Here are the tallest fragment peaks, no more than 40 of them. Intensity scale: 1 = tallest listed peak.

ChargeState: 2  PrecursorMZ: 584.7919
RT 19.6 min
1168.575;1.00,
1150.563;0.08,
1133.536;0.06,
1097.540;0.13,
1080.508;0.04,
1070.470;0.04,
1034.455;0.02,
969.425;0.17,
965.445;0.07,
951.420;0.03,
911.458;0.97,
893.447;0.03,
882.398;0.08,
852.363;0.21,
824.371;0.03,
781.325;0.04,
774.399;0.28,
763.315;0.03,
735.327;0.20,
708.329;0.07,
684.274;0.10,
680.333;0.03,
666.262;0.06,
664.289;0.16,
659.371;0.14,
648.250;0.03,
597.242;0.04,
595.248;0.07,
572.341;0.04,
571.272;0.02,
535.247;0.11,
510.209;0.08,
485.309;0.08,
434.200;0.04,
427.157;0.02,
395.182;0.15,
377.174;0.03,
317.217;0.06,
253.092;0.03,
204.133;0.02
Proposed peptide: AWHDSSPAIGK (99%)
Precursor error: +1.7 ppm
Explained intensity: 75%
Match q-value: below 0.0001
Residues the ladder does not order: G10-K11
Explained peaks: 1168.575 (precursor); 911.458 (y9); 774.399 (y8); 852.363 (b8); 395.182 (b3); 659.371 (y7); 1097.540 (y10); 684.274 (b6); 510.209 (b4); 485.309 (y5); 965.445 (b9); 317.217 (y3); 666.262 (b6-H2O); 781.325 (b7); 597.242 (b5); 1080.508 (y10-NH3); 572.341 (y6); 824.371 (a8); 763.315 (b7-H2O); 377.174 (b3-H2O); 253.092 (HD internal); 893.447 (y9-H2O); 204.133 (y2); 427.157 (HDSS internal)
Probably co-isolated: VTSFAETSDGR, 2+, precursor 585.28. Ions: 434.200 (y4); 535.247 (y5); 664.289 (y6); 735.327 (y7); 882.398 (y8); 969.425 (y9); 1070.470 (y10)

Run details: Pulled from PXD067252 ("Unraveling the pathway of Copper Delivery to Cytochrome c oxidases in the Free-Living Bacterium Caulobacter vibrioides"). Sample from Caulobacter vibrioides NA1000. The study examines how Caulobacter vibrioides delivers copper to its aa3-type and cbb3-type cytochrome c oxidases, including the roles of the FixI ATPase, the PccA chaperone, CtaG and the outer membrane receptor TccA. Label-free proteomics compared whole-cell proteomes of wild type and Cu-trafficking or oxidase mutants, and of cells grown aerobically or microaerobically in PYE medium. Proteolytic enzyme: trypsin. The instrument was timsTOF Pro.